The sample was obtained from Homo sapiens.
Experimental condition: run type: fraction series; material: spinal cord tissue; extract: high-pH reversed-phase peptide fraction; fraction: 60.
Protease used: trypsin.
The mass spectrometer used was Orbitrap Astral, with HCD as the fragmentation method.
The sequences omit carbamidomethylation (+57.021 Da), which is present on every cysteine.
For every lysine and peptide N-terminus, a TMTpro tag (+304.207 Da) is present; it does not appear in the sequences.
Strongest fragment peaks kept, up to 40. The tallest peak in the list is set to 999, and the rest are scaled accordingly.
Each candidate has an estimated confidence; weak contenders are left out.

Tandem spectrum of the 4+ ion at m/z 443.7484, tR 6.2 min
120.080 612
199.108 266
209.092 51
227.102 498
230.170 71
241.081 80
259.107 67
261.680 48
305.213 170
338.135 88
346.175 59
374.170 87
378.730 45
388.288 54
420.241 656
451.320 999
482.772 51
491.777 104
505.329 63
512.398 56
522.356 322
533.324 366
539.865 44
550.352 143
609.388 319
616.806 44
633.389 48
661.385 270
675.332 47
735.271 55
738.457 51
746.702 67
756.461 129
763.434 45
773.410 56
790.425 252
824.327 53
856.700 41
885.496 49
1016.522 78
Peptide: DLQEPEFSAK
Certainty: secure
Formula: C67[13C]14H128N14[15N]4O25; Calculated mass: 1770.9649 Da; Backbone bonds with an ion: 9 of 9; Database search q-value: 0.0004; Protein's organism: Homo sapiens; Measured neutral mass: 1770.964 Da; Order taken from the database: none
Peak labels: 120.080 = immonium F, 199.108 = internal-EP-CO, 209.092 = internal-EP-H2O, 227.102 = internal-EP, 261.680 = y2++, 305.213 = intact tag, 374.170 = internal-PEF, 378.730 = y4++, 420.241 = b1, 451.320 = y1, 482.772 = y6-H2O++, 491.777 = y6++, 505.329 = a2, 522.356 = y2, 533.324 = b2, 609.388 = y3, 633.389 = a3, 661.385 = b3, 756.461 = y4, 790.425 = b4, 885.496 = y5, 1016.522 = b6